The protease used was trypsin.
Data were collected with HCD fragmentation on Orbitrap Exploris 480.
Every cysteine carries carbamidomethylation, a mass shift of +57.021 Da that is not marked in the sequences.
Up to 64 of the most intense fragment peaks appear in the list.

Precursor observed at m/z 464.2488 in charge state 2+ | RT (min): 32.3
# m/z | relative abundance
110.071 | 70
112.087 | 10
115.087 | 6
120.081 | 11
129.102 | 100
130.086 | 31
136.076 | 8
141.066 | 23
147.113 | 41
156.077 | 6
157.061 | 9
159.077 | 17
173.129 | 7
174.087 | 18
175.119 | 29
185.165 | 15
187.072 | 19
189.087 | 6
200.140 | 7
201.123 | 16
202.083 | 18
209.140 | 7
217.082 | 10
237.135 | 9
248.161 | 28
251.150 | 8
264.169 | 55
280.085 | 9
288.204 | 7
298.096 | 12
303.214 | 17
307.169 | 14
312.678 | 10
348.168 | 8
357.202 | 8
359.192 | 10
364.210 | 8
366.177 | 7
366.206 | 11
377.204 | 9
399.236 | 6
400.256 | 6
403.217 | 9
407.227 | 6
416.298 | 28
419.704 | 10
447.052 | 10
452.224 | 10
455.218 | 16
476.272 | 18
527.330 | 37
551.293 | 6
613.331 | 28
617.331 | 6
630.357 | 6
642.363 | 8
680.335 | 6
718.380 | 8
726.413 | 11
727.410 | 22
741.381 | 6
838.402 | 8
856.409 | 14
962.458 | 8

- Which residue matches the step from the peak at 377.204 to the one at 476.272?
  A residue mass of 99.068, that of valine (V), matches the observed gap of 99.068.

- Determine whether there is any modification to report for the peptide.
  Negative.

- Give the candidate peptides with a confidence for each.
  1. NSLHVETK, confident

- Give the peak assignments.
  110.071: imm. H; 129.102: y1-H2O; 130.086: y1-NH3; 147.113: y1; 174.087: a2; 202.083: b2; 248.161: y2; 307.169: y5++; 348.168: int(HVE-H2O); 359.192: y3-H2O; 366.177: int(HVE); 377.204: y3; 407.227: y7++; 452.224: b4; 476.272: y4; 551.293: b5; 613.331: y5; 680.335: b6; 726.413: y6

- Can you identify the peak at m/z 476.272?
  The peak at m/z 476.272 is y4: the last 4 residues (VETK), charge 1+.

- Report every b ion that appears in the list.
  b2, b4, b5 and b6.

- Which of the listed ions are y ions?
  y1, y2, y3, y4, y5, y6 and y7.